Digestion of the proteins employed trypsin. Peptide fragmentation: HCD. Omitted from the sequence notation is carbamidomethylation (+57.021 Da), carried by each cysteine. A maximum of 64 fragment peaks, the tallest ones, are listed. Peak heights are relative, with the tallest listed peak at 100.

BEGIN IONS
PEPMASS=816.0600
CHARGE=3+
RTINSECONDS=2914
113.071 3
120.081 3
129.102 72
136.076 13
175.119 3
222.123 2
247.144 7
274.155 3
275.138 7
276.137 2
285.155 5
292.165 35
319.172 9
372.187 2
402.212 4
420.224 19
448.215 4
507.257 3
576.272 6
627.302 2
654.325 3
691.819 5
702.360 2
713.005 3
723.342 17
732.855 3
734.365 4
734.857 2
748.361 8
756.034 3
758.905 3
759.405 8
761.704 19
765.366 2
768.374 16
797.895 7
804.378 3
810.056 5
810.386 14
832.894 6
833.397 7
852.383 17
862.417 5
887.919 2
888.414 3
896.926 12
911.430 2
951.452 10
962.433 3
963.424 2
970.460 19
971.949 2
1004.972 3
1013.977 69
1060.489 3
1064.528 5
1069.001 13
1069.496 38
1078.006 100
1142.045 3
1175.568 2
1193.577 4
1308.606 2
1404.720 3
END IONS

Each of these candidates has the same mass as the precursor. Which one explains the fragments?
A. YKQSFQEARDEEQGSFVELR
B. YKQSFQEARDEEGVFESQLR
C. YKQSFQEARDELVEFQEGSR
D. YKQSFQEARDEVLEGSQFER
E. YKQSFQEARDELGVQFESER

Option C. Number of matched b and y ions: 19 for A, 19 for B, 28 for C, 23 for D and 21 for E.

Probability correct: 0.99
Matched peaks: 120.081 -> imm F | 136.076 -> imm Y | 175.119 -> y1 | 274.155 -> b2-H2O | 275.138 -> b2-NH3 | 292.165 -> b2 | 319.172 -> y3 | 402.212 -> b3-H2O | 420.224 -> b3 | 448.215 -> y4 | 507.257 -> b4 | 576.272 -> y5 | 627.302 -> b10++ | 654.325 -> b5 | 691.819 -> b11++ | 723.342 -> y6 | 732.855 -> y12++ | 748.361 -> b12++ | 761.704 -> y19+++ | 768.374 -> y13++ | 797.895 -> b13++ | 810.056 -> prec-H2O+++ | 810.386 -> prec-NH3+++ | 832.894 -> y14++ | 833.397 -> y14++ isotope | 852.383 -> y7 | 862.417 -> b14++ | 887.919 -> y15-H2O++ | 888.414 -> y15-NH3++ | 896.926 -> y15++ | 911.430 -> b7 | 951.452 -> y8 | 970.460 -> y16++ | 1004.972 -> y17-H2O++ | 1013.977 -> y17++ | 1064.528 -> y9 | 1069.001 -> y18-H2O++ | 1069.496 -> y18-NH3++ | 1078.006 -> y18++ | 1142.045 -> y19++ | 1175.568 -> y10-H2O | 1193.577 -> y10 | 1308.606 -> y11